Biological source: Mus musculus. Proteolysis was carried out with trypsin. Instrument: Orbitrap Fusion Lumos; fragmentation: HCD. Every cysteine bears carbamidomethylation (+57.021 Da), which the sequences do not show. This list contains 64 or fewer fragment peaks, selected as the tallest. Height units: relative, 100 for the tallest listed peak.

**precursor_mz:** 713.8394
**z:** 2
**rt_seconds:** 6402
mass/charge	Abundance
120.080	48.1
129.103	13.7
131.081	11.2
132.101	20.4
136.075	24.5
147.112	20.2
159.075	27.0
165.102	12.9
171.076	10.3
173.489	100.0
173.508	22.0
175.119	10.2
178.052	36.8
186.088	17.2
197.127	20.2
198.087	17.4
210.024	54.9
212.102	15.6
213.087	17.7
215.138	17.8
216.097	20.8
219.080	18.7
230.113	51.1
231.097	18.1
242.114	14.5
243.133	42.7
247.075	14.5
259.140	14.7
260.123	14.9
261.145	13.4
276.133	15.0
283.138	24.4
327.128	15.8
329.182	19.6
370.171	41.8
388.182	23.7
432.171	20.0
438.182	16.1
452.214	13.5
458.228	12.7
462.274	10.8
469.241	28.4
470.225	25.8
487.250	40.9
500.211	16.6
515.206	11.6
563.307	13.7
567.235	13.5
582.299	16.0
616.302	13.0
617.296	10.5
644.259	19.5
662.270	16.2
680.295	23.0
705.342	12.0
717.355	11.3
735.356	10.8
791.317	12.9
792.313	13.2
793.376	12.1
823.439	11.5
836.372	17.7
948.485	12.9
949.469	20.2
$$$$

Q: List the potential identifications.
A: SATQVFTSENTEL
Reliability: 99%
Alternative assignments: nothing close

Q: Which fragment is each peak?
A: 120.080 immonium F, 131.081 a2, 132.101 y1, 159.075 b2, 242.114 b3-18, 243.133 y2-18, 260.123 b3, 261.145 y2, 329.182 int TQV, 370.171 b4-18, 388.182 b4, 432.171 int TSEN, 458.228 y4-18, 469.241 b5-18, 470.225 b5-17, 487.250 b5, 616.302 b6-18, 617.296 b6-17, 717.355 b7-18, 735.356 b7

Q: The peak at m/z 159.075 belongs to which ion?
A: The ion at m/z 159.075 is b2, corresponding to the first 2 residues (SA), charge 1+.

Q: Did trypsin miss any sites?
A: The peptide contains none.

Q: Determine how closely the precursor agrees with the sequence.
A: The deviation from the calculated m/z of 713.8385 is +1.3 ppm.

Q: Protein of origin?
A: Bridging integrator 2 (Bin2, S4R270), residues 493 to 505.